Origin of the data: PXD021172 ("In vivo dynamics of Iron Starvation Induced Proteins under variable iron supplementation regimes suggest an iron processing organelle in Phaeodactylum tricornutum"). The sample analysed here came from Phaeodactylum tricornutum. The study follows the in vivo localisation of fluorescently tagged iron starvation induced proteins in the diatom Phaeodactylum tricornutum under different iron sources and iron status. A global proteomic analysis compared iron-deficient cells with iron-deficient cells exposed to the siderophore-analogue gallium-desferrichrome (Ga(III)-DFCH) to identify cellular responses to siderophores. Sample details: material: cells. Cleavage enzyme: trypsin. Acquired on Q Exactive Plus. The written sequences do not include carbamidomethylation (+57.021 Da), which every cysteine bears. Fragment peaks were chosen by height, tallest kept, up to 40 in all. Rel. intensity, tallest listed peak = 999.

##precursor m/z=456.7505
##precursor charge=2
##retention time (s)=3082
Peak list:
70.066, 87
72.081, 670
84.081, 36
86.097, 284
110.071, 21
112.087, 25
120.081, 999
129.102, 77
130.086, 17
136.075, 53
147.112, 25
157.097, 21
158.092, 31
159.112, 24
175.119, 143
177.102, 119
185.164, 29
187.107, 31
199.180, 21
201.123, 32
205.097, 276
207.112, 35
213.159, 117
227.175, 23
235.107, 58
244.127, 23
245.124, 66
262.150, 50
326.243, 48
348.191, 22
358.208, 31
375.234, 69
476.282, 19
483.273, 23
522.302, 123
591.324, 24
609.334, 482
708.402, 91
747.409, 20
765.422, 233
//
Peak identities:
* 175.119 = y1
* 262.150 = y2
* 375.234 = y3
* 522.302 = y4
* 609.334 = y5
* 708.402 = y6
* 765.422 = y7
* 205.097 = b2
* 158.092 = y1-17
* 245.124 = y2-17
* 358.208 = y3-17
* 591.324 = y5-18
* 747.409 = y7-18
* 177.102 = a2
* 129.102 = internal GV-28
* 157.097 = internal GV
* 159.112 = internal VS-28
* 187.107 = internal VS
* 201.123 = internal LS
* 207.112 = internal SF-28
* 235.107 = internal SF
* 244.127 = internal GVS
* 348.191 = internal SFL
* 72.081 = imm(V)
* 86.097 = imm(L/I)
* 112.087 = imm(R-17)
* 120.081 = imm(F)
Assignment: FGVSFLSR [almost certain]
Modified residues: none | Chemical formula: C43H65N11O11 | Theoretical neutral mass: 911.4865 Da | Backbone bonds with an ion: 7 of 7 | Protein match: Calmodulin (PHATRDRAFT_30394, B7GAU1) | Observed mass: 911.486 Da | Order not shown by the fragments: none